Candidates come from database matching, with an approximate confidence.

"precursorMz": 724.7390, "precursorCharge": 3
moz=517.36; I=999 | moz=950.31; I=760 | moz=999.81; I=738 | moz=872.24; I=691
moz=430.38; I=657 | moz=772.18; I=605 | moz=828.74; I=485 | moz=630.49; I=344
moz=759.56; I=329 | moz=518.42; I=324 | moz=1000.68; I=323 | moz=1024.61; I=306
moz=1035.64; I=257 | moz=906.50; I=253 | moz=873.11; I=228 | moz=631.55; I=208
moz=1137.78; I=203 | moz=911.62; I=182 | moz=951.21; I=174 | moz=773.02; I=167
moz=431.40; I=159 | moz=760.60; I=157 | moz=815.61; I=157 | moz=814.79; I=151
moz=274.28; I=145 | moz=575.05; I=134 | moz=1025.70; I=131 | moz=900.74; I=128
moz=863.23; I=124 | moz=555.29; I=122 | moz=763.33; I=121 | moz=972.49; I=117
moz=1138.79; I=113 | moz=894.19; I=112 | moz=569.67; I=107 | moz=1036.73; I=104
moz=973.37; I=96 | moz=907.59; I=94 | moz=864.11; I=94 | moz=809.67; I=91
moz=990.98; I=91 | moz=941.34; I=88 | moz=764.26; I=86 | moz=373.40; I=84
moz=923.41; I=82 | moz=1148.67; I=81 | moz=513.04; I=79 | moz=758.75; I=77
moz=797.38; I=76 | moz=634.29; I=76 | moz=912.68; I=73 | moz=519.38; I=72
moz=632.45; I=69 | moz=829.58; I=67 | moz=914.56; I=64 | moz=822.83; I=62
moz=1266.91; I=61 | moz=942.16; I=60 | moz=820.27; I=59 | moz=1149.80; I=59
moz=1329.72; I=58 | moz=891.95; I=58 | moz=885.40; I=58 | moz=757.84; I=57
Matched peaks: 274.28 is y2, 373.40 is y3, 430.38 is y4, 517.36 is y5, 630.49 is y6, 759.56 is y7, 906.50 is y8, 1035.64 is y9, 1148.67 is y10, 575.05 is y10^2, 809.67 is y14^2, 923.41 is y16^2, 555.29 is b5, 911.62 is b8, 1024.61 is b9, 513.04 is b9^2, 1137.78 is b10, 569.67 is b10^2, 1266.91 is b11, 634.29 is b11^2, 772.18 is b13^2, 828.74 is b14^2, 872.24 is b15^2, 900.74 is b16^2, 950.31 is b17^2, 999.81 is b18^2, 914.56 is y16-18^2, 863.23 is b15-18^2, 941.34 is b17-18^2, 431.40 is y4 13C, 760.60 is y7 13C, 907.59 is y8 13C, 912.68 is b8 13C, 1025.70 is b9 13C, 1036.73 is y9 13C, 1138.79 is b10 13C, 1149.80 is y10 13C
Peptide call: KVVDLLNEIIEM[Oxidation]EISGVVR (0.99)
Modifications: oxidation on M12; Share of listed intensity explained: 74%; Backbone bonds with an ion: 13 of 18; Protein match: Bacterioferritin (B9G79_11270, A0A1Z3N9G4); Observed mass: 2171.195 Da

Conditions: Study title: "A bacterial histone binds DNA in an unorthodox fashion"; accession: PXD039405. The sample: organism: Bdellovibrio bacteriovorus; material: cells; extract: sucrose gradient top fraction (soluble cytosolic proteins); method: LTQ Orbitrap Velos, CID, 120 min stepped gradient. Enzyme used for proteolysis: trypsin. Ion dissociation was performed by CID. Low-resolution MS/MS; allow 0.5 m/z on fragment masses.